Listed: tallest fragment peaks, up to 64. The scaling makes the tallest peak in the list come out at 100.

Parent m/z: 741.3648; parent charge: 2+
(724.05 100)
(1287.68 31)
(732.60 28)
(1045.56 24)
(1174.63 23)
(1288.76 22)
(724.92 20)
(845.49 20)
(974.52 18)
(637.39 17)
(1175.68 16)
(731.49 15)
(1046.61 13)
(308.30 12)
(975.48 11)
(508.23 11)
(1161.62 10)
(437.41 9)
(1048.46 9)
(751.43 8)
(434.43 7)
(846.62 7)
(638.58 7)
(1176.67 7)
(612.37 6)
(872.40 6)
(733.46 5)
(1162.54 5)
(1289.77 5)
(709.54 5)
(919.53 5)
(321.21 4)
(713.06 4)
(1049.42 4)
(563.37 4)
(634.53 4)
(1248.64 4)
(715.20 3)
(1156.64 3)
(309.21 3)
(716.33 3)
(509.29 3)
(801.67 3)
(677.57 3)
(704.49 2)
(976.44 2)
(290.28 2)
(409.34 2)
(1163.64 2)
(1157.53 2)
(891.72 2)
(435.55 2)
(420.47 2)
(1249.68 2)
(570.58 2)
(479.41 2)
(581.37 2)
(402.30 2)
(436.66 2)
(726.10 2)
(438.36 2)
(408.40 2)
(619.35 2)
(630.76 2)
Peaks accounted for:
b3-H2O 290.28
b3 308.30
y3 321.21
a4 409.34
y4 434.43
y4 isotope 435.55
b4 437.41
b4 isotope 438.36
b5 508.23
b5 isotope 509.29
y5 563.37
b6-H2O 619.35
y6 634.53
b6 637.39
b6 isotope 638.58
y13++ 713.06
y7 731.49
p-H2O++ 732.60
b7 751.43
y8 845.49
y8 isotope 846.62
b9 919.53
y9 974.52
y9 isotope 975.48
y10 1045.56
y10 isotope 1046.61
b10 1048.46
b10 isotope 1049.42
y11-H2O 1156.64
b11 1161.62
b11 isotope 1162.54
y11 1174.63
y11 isotope 1175.68
b12 1248.64
b12 isotope 1249.68
y12 1287.68
y12 isotope 1288.76
Shortlist:
* GHLEAENPAELSSK (prob. 99%)
Modifications: none; Monoisotopic mass: 1480.7158 Da; Mass error: -0.5 ppm; Matched intensity: 65%; Cleavages seen: 12 of 13; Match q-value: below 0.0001; Order taken from the database: S13-K14

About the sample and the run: The study's record names Bathymodiolus thermophilus and Bathymodiolus azoricus. Sample conditions: material: gill tissue. The protease used was trypsin. Low-resolution MS/MS; allow 0.5 m/z on fragment masses.